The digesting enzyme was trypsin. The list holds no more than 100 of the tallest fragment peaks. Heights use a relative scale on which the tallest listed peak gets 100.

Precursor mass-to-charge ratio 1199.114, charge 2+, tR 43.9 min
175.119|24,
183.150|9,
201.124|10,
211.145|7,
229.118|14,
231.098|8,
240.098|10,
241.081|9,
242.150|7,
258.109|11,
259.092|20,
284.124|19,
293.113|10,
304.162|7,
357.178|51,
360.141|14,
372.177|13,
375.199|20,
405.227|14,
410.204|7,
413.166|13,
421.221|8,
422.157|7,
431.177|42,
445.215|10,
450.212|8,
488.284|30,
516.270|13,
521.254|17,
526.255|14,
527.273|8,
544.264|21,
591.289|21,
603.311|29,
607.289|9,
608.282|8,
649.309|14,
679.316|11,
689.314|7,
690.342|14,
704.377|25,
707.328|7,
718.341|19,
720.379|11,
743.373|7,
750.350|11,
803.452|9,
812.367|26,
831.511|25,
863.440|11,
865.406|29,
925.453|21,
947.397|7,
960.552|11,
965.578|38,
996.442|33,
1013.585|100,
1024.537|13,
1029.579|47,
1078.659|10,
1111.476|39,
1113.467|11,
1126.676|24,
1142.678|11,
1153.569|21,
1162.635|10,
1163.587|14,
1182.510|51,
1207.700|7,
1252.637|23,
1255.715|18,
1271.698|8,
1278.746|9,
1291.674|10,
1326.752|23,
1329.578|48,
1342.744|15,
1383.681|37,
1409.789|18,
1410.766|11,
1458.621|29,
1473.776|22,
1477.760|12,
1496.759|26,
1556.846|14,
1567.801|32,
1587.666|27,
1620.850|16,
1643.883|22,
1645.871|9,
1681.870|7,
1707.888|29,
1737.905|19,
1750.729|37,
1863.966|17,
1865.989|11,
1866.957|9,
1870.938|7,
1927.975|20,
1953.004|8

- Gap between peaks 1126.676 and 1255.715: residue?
  Delta = 129.039; match: glutamate (E) (residue mass 129.043).

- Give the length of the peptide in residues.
  The peptide is 21 residues long.

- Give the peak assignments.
  175.12 = y1 +R, 405.23 = y3 +VM, 591.29 = y5 +AD, 704.38 = y6 +I, 803.45 = y7 +V, 1013.59 = y9 +PL, 1126.68 = y10 +I, 1255.72 = y11 +E, 1326.75 = y12 +A, 1473.78 = y13 +M(+15.99), 1620.85 = y14 +F, 1707.89 = y15 +S, 1870.94 = y16 +Y, 1927.98 = y17 +G, 229.12 = b2 +VE, 357.18 = b3 +Q, 527.27 = b5 +IG, 690.34 = b6 +Y, 1409.79 = y13-64, 1556.85 = y14-64, 1643.88 = y15-64, 1863.97 = y17-64, 201.12 = a2

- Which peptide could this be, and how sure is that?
  1. VEQIGYSFM(+15.99)AEIPLVIADVMR (confidence 99%)

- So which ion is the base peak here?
  At m/z 1013.585 the ion is y9, which denotes the last 9 residues (PLVIADVMR), charge 1+.

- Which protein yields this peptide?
  2-oxoglutarate synthase subunit alpha (BIZ48_02815, A0A0K9MSJ2, Helicobacter pylori), residues 86 to 106; the same sequence is also encoded elsewhere (other genes: 34).

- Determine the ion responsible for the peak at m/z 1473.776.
  The peak at m/z 1473.776 is assigned to y13, which represents the last 13 residues (MAEIPLVIADVMR), charge 1+.